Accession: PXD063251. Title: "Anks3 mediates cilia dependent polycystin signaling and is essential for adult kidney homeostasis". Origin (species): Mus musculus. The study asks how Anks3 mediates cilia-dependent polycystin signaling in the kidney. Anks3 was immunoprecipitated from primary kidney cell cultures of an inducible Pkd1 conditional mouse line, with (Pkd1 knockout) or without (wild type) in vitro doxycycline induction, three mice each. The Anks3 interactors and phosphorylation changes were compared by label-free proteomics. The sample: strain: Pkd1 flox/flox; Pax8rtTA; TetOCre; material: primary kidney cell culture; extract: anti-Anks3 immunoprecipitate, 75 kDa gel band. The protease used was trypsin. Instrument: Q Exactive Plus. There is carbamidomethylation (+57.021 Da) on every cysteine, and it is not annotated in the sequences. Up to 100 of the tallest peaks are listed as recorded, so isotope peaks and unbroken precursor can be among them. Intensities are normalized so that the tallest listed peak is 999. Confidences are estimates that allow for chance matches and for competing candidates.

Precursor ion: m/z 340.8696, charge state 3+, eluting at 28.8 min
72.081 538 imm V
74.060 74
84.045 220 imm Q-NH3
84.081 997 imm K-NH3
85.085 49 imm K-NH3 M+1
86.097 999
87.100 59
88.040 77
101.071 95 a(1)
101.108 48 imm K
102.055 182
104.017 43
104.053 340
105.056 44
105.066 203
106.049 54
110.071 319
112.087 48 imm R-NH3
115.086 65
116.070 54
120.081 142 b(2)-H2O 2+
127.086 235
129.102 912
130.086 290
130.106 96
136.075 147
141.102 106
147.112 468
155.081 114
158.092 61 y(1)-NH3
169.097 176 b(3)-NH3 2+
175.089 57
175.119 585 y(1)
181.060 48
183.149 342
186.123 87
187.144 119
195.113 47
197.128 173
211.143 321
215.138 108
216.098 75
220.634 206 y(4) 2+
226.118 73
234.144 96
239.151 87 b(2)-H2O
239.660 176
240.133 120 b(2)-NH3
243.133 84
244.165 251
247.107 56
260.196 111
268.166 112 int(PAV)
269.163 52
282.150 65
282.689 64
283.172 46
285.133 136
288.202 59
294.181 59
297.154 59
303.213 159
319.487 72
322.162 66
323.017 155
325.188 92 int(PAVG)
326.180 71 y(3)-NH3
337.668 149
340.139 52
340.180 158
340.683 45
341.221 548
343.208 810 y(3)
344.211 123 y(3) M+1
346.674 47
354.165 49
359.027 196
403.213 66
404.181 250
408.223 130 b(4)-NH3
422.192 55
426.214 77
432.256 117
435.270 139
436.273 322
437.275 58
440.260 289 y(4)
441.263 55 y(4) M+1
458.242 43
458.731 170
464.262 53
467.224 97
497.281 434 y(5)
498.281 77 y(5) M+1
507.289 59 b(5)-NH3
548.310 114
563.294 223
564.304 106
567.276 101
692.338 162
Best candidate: QKPAVGPPAR (prob. 0.99)
Modified residues: none
Share of listed intensity explained: 33%
Cleavages seen: 4 of 9
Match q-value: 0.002
Protein match: Tudor domain-containing protein 3 (Tdrd3, Q91W18)
Protein's organism: Mus musculus
Order not shown by the fragments: Q1-V5, P8-A9